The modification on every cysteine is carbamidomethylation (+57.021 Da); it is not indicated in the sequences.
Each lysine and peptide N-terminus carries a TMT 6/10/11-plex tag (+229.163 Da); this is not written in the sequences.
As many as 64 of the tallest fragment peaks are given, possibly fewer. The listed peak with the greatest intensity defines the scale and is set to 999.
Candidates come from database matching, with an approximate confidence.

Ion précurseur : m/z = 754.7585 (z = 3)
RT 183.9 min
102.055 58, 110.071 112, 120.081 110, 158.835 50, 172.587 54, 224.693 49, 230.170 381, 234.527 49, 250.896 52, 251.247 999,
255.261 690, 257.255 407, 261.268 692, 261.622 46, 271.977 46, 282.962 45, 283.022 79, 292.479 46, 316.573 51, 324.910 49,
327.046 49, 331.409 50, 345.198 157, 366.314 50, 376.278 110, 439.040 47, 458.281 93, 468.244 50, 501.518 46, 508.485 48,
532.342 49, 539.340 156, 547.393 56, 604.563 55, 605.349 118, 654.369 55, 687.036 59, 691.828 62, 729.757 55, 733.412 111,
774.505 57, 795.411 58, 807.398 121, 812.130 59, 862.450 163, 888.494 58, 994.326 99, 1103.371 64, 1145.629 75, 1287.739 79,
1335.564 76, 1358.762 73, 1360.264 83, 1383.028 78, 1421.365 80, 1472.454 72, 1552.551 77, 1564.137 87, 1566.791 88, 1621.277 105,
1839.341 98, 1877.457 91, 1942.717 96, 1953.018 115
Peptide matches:
1. DIFQEIFEKDYK 99%
PTMs: only the fixed ones | Molecular formula: C98[13C]12H167N18[15N]3O29 | Precursor mass error: -0.7 ppm | Explained intensity: 21% | Bond coverage: 9 of 11 | Stretches of unproven order: F7-K9
Peaks accounted for: 102.055 (imm. E), 120.081 (imm. F), 230.170 (whole tag), 345.198 (b1+), 376.278 (y1+), 458.281 (b2+), 539.340 (y2+), 605.349 (b3+), 654.369 (y3+), 733.412 (b4+), 862.450 (b5+), 1287.739 (y6+)

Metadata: The origin of the sample is Mytilus galloprovincialis. The proteins underwent trypsin digestion. Instrument | LTQ Orbitrap Elite.